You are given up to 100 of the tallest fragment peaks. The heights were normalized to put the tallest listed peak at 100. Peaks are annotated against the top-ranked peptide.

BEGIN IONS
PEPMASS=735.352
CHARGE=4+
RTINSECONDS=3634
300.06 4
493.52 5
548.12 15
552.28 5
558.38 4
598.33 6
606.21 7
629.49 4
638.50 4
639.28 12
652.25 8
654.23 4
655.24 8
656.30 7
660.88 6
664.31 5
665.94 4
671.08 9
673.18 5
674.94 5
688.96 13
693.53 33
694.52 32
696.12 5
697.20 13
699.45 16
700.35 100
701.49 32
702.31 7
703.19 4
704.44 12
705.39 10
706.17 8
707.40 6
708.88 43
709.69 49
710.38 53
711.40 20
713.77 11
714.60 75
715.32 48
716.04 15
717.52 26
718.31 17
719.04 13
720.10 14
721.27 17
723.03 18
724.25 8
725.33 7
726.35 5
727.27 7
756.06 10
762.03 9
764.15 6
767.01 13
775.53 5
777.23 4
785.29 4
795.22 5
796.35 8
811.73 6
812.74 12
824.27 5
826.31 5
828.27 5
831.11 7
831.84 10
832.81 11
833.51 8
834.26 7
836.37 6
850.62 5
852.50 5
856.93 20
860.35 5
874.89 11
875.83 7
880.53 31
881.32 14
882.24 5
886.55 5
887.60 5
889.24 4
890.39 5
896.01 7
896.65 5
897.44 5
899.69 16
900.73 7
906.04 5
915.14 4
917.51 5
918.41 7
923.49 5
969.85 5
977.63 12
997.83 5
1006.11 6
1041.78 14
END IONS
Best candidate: no reliable match
Observed mass: 2937.379 Da

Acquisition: Cleaved with trypsin. The experiment used CID for fragmentation. Expect fragment mass errors of up to 0.5 m/z.